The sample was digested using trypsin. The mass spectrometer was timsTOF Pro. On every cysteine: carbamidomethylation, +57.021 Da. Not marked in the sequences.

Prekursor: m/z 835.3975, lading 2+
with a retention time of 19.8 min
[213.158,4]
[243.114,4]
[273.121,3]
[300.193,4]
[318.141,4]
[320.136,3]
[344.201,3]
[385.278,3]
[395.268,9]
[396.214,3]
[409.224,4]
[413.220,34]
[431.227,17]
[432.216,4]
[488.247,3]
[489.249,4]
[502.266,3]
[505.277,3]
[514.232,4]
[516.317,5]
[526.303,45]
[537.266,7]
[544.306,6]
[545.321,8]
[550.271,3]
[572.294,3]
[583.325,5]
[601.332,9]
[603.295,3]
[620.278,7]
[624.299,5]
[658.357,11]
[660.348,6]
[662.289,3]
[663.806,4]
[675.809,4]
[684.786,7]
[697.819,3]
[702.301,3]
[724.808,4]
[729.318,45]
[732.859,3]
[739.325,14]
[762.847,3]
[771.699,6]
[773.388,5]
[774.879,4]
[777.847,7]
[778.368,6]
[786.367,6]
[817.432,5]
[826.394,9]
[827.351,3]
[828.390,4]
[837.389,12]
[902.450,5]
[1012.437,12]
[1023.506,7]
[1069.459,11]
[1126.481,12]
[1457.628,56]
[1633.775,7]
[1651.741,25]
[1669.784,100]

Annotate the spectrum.
b2 (213.158), b3 (344.201), b4-H2O (413.220), b4 (431.227), a5 (516.317), b5-H2O (526.303), y4 (537.266), b5 (544.306), b6-H2O (583.325), b6 (601.332), y11 2+ (620.278), y5 (624.299), b7 (658.357), y12 2+ (663.806), y13 2+ (729.318), y6 (739.325), precursor-H2O 2+ (826.394), y8 (1012.437), y9 (1069.459), y10 (1126.481), y13 (1457.628), precursor (1669.784)

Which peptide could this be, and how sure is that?
VIMSIGGWSDSENFK (prob. 99%)